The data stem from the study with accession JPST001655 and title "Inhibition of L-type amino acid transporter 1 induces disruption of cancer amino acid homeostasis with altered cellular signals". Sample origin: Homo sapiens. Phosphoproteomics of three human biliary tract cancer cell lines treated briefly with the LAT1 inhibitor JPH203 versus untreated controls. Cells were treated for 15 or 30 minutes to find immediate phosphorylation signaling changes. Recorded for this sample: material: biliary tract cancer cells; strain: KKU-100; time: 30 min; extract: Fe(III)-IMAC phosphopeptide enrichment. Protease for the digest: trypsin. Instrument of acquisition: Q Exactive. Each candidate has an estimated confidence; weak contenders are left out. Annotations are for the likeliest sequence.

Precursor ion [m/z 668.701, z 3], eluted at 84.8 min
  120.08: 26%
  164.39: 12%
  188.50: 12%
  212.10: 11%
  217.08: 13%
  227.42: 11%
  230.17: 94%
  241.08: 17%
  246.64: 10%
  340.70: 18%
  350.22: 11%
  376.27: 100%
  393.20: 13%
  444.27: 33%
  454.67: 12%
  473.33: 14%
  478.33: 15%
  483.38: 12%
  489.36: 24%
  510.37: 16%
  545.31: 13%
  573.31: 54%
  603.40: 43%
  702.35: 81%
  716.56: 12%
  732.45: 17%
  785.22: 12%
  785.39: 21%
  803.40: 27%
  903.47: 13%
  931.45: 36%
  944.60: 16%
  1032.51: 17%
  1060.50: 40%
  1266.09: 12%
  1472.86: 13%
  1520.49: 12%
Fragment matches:
y1 +K(tmt)	376.27
y2 +L	489.36
y3 +N	603.40
y4 +E	732.45
y6 +VL	944.60
b2 +(tmt)-VD	444.27
b3 +E	573.31
b4 +E	702.35
b5 +T	803.40
b6 +Q	931.45
b7 +E	1060.50
b5-H2O	785.39
a3	545.31
a7	1032.51
intact tag	230.17
Sequences that fit: {"(tmt)-VDEETQEVLENLK(tmt)": 0.99}
Modifications: a TMT 6/10/11-plex tag on the N-terminus and a TMT 6/10/11-plex tag on K13 | Elemental formula: C81[13C]8H148N18[15N]2O31 | Monoisotopic mass: 2003.0828 Da | Matched intensity: 68% | Backbone bonds with an ion: 10 of 12 | Taxon: Homo sapiens | Precursor neutral mass: 2003.081 Da